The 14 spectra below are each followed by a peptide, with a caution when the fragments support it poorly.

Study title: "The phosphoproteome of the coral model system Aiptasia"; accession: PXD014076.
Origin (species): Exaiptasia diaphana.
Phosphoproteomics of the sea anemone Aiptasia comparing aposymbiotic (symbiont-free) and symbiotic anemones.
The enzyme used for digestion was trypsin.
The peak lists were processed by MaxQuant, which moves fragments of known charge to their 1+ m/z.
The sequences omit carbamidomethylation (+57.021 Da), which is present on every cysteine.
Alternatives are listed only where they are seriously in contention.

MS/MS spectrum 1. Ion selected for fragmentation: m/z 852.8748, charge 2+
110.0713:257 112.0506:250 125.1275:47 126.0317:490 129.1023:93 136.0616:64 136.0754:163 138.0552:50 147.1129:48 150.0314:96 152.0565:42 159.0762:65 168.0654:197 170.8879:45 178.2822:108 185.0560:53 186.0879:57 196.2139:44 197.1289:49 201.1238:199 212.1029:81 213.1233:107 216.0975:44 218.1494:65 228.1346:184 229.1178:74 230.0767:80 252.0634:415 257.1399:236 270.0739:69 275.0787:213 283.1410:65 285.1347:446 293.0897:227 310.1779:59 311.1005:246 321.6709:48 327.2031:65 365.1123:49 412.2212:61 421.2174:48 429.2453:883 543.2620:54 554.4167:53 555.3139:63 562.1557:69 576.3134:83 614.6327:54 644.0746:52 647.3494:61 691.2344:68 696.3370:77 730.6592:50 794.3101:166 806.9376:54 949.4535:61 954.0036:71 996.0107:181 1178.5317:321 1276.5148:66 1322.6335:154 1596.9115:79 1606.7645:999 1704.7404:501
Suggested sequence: HFGYS[Phospho]LDSAAFPNAK - likely; or HFGYSLDS[Phospho]AAFPNAK - long shot
Too few site-determining ions to place the modification firmly.
Peak annotations (first sequence): y1 147.11 | y2 218.15 | y4 429.25 | y5 576.31 | y6 647.35 | b2 285.13 | y1-H2O 129.10 | y2-NH3 201.12 | y4-NH3 412.22 | y13-H3PO4 1322.63 | b11-H3PO4 1178.53 | a2 257.14 | precursor 1704.74 | internal PNA 283.14 | immonium H 110.07 | immonium Y 136.08

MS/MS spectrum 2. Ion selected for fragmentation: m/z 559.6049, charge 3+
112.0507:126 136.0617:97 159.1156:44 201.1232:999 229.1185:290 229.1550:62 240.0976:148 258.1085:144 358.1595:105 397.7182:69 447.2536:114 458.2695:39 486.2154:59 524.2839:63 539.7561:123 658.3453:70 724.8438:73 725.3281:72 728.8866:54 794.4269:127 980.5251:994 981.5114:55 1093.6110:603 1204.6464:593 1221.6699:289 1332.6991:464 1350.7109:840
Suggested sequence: DLEQISVNRPPS[Phospho]GGK - near certain
Modifications: phosphorylation on S12; Elemental formula: C67H114N21O27P; Calculated monoisotopic mass: 1675.7931 Da; Precursor mass error: -0.1 ppm; Intensity explained: 75%
Peak annotations: y10 2+ 539.76 | y13 2+ 724.84 | b2 229.12 | b3 358.16 | b4 486.22 | y6-H3PO4 524.28 | y8-H3PO4 794.43 | y8-H3PO4 2+ 397.72 | y9-H3PO4 2+ 447.25 | y10-H3PO4 980.53 | y11-H3PO4 1093.61 | y12-H3PO4 1221.67 | y13-H3PO4 1350.71 | a2 201.12 | internal EQ-H2O 240.10 | internal EQ 258.11

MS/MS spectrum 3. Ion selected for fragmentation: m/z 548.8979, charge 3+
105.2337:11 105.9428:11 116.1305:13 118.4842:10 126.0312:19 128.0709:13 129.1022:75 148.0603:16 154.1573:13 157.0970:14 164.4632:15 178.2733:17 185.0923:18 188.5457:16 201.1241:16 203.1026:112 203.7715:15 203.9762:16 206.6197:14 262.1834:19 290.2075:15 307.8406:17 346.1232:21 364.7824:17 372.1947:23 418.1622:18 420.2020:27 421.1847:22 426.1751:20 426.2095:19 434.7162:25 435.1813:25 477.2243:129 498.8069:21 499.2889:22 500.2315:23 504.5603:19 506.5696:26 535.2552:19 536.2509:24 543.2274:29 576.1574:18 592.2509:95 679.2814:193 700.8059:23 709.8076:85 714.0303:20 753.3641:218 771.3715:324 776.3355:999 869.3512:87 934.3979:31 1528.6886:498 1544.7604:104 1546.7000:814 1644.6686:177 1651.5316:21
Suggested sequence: KS[Phospho]SRGDSAPSDGGGMR - toss-up; or KSS[Phospho]RGDSAPSDGGGMR - long shot
Too few site-determining ions to place the modification firmly.
Peak annotations (first sequence): y4 420.20 | y5 477.22 | y6 592.25 | y7 679.28 | y8 776.34 | y10 934.40 | b8 869.35 | b8 2+ 435.18 | y15-H3PO4 2+ 709.81 | b8-H3PO4 771.37 | b8-H2O 2+ 426.18 | b9-H3PO4 2+ 434.72 | precursor-NH3 3+ 543.23 | precursor 1644.67 | internal PS-CO 157.10 | internal PS 185.09

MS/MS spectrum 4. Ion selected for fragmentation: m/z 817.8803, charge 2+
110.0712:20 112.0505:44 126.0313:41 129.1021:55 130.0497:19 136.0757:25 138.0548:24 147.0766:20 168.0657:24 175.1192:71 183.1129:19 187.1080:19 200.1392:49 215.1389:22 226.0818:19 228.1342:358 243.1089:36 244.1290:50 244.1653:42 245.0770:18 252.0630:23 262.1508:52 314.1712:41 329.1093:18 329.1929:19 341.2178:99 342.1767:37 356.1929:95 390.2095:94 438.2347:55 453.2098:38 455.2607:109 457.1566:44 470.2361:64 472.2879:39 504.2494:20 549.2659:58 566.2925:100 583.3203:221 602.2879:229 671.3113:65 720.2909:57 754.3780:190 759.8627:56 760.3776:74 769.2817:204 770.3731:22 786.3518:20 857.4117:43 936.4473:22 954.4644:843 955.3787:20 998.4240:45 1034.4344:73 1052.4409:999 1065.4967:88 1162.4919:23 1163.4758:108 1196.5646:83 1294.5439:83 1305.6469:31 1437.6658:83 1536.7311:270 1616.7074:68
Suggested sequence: LNLNQPSVS[Phospho]PDQSR - near certain
Modifications: phosphorylation on S9; Elemental formula: C64H108N21O27P; Calculated monoisotopic mass: 1633.7461 Da; Precursor mass error: -0.0 ppm; Intensity explained: 71%
Peak annotations: y1 175.12 | y2 262.15 | y3 390.21 | y5 602.29 | y6 769.28 | y8 955.38 | y9 1052.44 | y11 1294.54 | b2 228.13 | b3 341.22 | b4 455.26 | b5 583.32 | y6-H3PO4 671.31 | y7-H3PO4 770.37 | y8-H3PO4 857.41 | y9-H3PO4 954.46 | y9-H2O 1034.43 | y10-H2O 1162.49 | y10-NH3 1163.48 | y11-H3PO4 1196.56 | b4-NH3 438.23 | b5-NH3 566.29 | a2 200.14 | internal SV 187.11 | internal NQ 243.11 | internal NLN 342.18 | internal LNQ 356.19 | internal NLNQ 470.24

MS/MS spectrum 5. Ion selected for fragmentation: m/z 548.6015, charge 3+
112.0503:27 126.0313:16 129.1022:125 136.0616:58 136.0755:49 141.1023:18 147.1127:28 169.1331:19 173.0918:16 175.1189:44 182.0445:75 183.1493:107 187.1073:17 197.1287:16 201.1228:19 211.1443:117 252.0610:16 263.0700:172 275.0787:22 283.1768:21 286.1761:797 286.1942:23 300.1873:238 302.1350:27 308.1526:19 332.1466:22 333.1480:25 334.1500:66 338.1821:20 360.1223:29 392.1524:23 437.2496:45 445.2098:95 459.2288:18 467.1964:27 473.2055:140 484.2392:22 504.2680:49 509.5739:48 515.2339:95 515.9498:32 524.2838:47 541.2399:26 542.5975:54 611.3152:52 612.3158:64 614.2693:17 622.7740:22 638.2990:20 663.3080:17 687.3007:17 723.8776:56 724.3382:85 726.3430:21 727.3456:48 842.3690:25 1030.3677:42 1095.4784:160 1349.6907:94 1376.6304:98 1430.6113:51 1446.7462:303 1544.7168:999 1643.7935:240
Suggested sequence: VPATHRLSNAS[Phospho]EPGK - likely; or VPATHRLS[Phospho]NASEPGK - long shot
Too few site-determining ions to place the modification firmly.
Peak annotations (first sequence): y1 147.11 | y11 2+ 638.30 | y12 1376.63 | y13 2+ 724.34 | y14 1544.72 | b2 197.13 | b10 2+ 524.28 | y1-H2O 129.10 | y2-NH3 187.11 | y3-H2O 283.18 | y13-H3PO4 1349.69 | y14-H3PO4 1446.75 | y14-H3PO4 2+ 723.88 | b12-H2O 2+ 663.31 | a2 169.13 | precursor-H2O 3+ 542.60 | precursor 1643.79

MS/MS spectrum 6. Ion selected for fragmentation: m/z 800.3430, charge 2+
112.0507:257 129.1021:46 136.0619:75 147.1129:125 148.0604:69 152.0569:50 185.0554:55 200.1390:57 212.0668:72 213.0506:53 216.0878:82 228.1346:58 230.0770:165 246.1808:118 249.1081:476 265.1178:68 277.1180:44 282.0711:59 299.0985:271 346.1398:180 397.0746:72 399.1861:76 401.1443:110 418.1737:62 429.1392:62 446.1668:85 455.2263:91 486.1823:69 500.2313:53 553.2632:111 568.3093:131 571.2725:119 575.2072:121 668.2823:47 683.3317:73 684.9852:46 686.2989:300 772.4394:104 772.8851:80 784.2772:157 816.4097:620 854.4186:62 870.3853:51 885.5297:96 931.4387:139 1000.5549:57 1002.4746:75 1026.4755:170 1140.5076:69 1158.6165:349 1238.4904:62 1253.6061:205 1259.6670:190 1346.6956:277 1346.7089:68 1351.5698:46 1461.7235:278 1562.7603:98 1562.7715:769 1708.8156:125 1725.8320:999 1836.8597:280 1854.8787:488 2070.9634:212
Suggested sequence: S[Phospho]LSETADPSGVNITE - toss-up; or SLS[Phospho]ETADPSGVNITE - long shot; or SLSET[Phospho]ADPSGVNITE - long shot
Too few site-determining ions to place the modification firmly.
Peak annotations (first sequence): y1 148.06 | y2 249.11 | y8 816.41 | y9 931.44 | y10 1002.47 | b7 784.28 | b12 1238.49 | b13 1351.57 | b4-H3PO4 399.19 | b5-H3PO4 500.23 | b6-H3PO4 571.27 | b7-H3PO4 686.30 | b9-H3PO4 870.39 | b11-H3PO4 1026.48 | b12-H3PO4 1140.51 | b13-H3PO4 1253.61 | internal PSGVN 455.23 | internal PSGVNI 568.31

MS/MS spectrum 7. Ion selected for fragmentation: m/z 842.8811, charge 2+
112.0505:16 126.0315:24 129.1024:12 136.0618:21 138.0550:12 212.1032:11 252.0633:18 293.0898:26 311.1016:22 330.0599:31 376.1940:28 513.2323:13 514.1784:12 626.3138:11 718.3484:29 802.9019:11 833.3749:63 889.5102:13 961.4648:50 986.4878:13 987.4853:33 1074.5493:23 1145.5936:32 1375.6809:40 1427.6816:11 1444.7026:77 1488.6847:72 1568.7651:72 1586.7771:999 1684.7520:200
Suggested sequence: AAS[Phospho]TEALKDVQDSNR - near certain
Modifications: phosphorylation on S3; Elemental formula: C64H110N21O30P; Calculated monoisotopic mass: 1683.7465 Da; Precursor mass error: +0.7 ppm; Intensity explained: 29%
Peak annotations: y3 376.19 | y6 718.35 | y7 833.37 | y8 961.46 | y9 1074.55 | y10 1145.59 | y12 1375.68 | y13-H3PO4 1444.70 | b3-H3PO4 212.10 | b6-H3PO4 513.23 | b7-H3PO4 626.31 | precursor 1684.75

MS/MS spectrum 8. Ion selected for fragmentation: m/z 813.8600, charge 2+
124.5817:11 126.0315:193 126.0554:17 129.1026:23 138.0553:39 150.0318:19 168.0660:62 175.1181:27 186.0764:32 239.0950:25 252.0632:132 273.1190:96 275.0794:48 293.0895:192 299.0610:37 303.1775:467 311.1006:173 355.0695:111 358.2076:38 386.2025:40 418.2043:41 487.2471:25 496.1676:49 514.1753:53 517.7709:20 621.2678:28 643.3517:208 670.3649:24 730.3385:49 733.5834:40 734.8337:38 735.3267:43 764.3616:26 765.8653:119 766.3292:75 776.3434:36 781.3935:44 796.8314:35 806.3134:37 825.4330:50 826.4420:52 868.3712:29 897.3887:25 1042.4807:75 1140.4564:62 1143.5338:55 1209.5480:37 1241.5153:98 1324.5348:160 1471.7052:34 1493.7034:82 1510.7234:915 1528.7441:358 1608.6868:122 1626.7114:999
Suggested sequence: SANLTNESS[Phospho]PKDQR - very likely; or SANLTNES[Phospho]SPKDQR - long shot
Too few site-determining ions to place the modification firmly.
Modifications: phosphorylation on S9; Elemental formula: C61H104N21O29P; Calculated monoisotopic mass: 1625.7046 Da; Precursor mass error: +0.5 ppm; Intensity explained: 43%
Peak annotations (first sequence): y1 175.12 | y2 303.18 | y3 418.20 | y5 643.35 | y7 897.39 | y9 1140.46 | y10 1241.52 | y10 2+ 621.27 | y12 2+ 734.83 | b3 273.12 | b4 386.20 | b5 487.25 | b7 730.34 | b12 1324.53 | y9-H3PO4 1042.48 | y10-H3PO4 1143.53 | a4 358.21 | precursor 1626.71

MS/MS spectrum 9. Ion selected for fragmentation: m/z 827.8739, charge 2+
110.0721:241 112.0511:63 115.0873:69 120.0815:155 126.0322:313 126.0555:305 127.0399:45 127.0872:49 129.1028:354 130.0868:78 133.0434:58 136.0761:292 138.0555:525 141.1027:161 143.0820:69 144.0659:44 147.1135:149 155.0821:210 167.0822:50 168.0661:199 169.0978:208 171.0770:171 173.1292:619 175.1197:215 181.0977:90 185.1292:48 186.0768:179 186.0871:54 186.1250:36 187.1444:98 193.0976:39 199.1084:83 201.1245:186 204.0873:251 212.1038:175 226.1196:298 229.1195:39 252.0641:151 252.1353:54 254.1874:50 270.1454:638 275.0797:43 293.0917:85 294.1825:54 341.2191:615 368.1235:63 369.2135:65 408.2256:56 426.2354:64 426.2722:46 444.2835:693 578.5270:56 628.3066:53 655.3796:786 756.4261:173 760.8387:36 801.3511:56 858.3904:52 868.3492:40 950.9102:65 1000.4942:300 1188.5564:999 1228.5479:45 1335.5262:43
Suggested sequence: SIS[Phospho]VGMDETPNPTVK - very likely; or S[Phospho]ISVGMDETPNPTVK - long shot
Too few site-determining ions to place the modification firmly.
Modifications: phosphorylation on S3; Elemental formula: C66H112N17O28PS; Calculated monoisotopic mass: 1653.7321 Da; Precursor mass error: +0.7 ppm; Intensity explained: 48%
Peak annotations (first sequence): y1 147.11 | y4 444.28 | y6 655.38 | y7 756.43 | y9 1000.49 | y11 1188.56 | b2 201.12 | b3 368.12 | y1-H2O 129.10 | y1-NH3 130.09 | y4-H2O 426.27 | b3-H3PO4 270.15 | b4-H3PO4 369.21 | b5-H3PO4 426.24 | b8-H3PO4 801.35 | a2 173.13 | internal TP-H2O 181.10 | internal TP 199.11 | internal PN 212.10

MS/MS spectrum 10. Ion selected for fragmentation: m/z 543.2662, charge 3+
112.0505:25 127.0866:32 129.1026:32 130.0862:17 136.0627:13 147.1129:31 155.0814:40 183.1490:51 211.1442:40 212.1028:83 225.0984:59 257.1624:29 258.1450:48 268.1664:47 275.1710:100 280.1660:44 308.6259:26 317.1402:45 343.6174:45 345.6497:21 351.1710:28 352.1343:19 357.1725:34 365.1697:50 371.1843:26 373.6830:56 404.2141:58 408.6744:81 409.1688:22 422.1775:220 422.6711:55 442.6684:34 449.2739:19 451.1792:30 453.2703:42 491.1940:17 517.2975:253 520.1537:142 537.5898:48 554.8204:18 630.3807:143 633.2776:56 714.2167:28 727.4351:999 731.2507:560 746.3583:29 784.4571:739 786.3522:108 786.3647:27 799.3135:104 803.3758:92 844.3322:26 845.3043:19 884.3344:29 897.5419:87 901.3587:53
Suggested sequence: SHS[Phospho]QPNIGPILEQK - very likely; or S[Phospho]HSQPNIGPILEQK - long shot
Too few site-determining ions to place the modification firmly.
Modifications: phosphorylation on S3; Elemental formula: C67H111N20O25P; Calculated monoisotopic mass: 1626.7767 Da; Precursor mass error: +0.1 ppm; Intensity explained: 86%
Peak annotations (first sequence): y1 147.11 | y2 275.17 | y3 404.21 | y4 517.30 | y5 630.38 | y6 727.44 | y7 784.46 | y8 897.54 | y8 2+ 449.27 | y10 2+ 554.82 | b2 225.10 | b4 520.15 | b6 731.25 | b7 844.33 | b7 2+ 422.67 | b8 901.36 | b8 2+ 451.18 | y1-H2O 129.10 | y1-NH3 130.09 | y2-H2O 257.16 | y2-NH3 258.15 | b4-H3PO4 422.18 | b6-H3PO4 633.28 | b6-H3PO4 2+ 317.14 | b7-H3PO4 746.36 | b7-H3PO4 2+ 373.68 | b8-H3PO4 803.38 | b8-NH3 884.33 | b8-NH3 2+ 442.67 | b9-NH3 2+ 491.19 | precursor-NH3 3+ 537.59 | internal GP-CO 127.09 | internal GP 155.08 | internal PI-CO 183.15 | internal PI 211.14 | internal PN 212.10 | internal IGP 268.17 | internal PILE 453.27

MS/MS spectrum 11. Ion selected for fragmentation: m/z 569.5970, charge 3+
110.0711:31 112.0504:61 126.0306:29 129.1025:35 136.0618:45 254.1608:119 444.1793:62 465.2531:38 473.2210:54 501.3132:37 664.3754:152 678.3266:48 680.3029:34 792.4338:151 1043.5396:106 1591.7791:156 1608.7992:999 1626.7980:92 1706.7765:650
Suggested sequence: RPS[Phospho]QDGGHQYVNIR - very likely
Modifications: phosphorylation on S3; Elemental formula: C68H108N25O25P; Calculated monoisotopic mass: 1705.7686 Da; Precursor mass error: +0.3 ppm; Intensity explained: 49%
Peak annotations: y4 501.31 | y5 664.38 | y6 792.43 | y7 2+ 465.25 | y9 1043.54 | b2 254.16 | y12-H3PO4 2+ 678.33 | b7-H3PO4 680.30 | b9-H3PO4 2+ 473.22 | precursor 1706.78 | immonium H 110.07

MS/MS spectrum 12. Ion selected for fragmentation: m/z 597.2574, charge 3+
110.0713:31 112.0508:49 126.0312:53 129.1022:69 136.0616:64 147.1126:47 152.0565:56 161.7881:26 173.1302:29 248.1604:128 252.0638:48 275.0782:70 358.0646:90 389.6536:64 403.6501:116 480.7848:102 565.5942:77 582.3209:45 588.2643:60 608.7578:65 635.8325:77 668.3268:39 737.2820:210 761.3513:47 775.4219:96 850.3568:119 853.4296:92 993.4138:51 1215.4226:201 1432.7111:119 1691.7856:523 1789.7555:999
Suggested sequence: RNSSGS[Phospho]HMYDVVETK - toss-up; or RNS[Phospho]SGSHMYDVVETK - long shot; or RNSS[Phospho]GSHMYDVVETK - long shot
Too few site-determining ions to place the modification firmly.
Peak annotations (first sequence): y1 147.11 | y2 248.16 | y7 853.43 | b7 2+ 403.65 | b10 1215.42 | y1-H2O 129.10 | b11-H3PO4 2+ 608.76 | precursor 1789.76 | immonium H 110.07

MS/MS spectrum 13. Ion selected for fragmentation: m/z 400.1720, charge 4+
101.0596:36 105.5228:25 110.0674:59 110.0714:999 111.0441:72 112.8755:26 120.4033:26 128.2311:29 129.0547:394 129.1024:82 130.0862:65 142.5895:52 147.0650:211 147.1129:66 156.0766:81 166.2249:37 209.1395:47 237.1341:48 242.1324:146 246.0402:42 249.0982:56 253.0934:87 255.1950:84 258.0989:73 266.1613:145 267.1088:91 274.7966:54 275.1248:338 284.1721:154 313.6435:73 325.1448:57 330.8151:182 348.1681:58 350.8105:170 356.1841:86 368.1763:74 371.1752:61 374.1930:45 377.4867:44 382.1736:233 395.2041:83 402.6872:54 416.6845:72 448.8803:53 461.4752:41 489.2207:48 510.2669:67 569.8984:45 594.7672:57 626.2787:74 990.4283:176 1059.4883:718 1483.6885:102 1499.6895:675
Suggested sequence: HHVHDHS[Phospho]ASPEHK - toss-up; or HHVHDHSAS[Phospho]PEHK - toss-up
Too few site-determining ions to place the modification firmly.
Peak annotations (first sequence): y1 147.11 | y2 284.17 | y2 2+ 142.59 | y4 510.27 | b2 275.12 | b3 374.19 | b5 626.28 | b5 2+ 313.64 | b6 2+ 382.17 | y1-H2O 129.10 | y1-NH3 130.09 | y2-H2O 266.16 | y3-H2O 395.20 | b3-H2O 356.18 | b7-H3PO4 2+ 416.68 | b9-H3PO4 990.43 | internal HVHD 489.22 | immonium H 110.07

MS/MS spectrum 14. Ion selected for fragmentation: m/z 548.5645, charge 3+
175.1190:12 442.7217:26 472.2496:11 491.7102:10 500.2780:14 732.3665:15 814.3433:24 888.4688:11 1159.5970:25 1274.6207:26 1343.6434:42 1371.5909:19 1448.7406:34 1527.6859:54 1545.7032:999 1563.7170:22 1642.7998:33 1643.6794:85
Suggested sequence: S[Phospho]DSDRDRPYPAER - toss-up; or SDS[Phospho]DRDRPYPAER - toss-up
Too few site-determining ions to place the modification firmly.
Peak annotations (first sequence): y1 175.12 | y4 472.25 | y6 732.37 | y7 888.47 | y9 1159.60 | y10 1274.62 | y11-H2O 1343.64 | b7-H3PO4 814.34 | b12-H3PO4 1371.59 | precursor 1643.68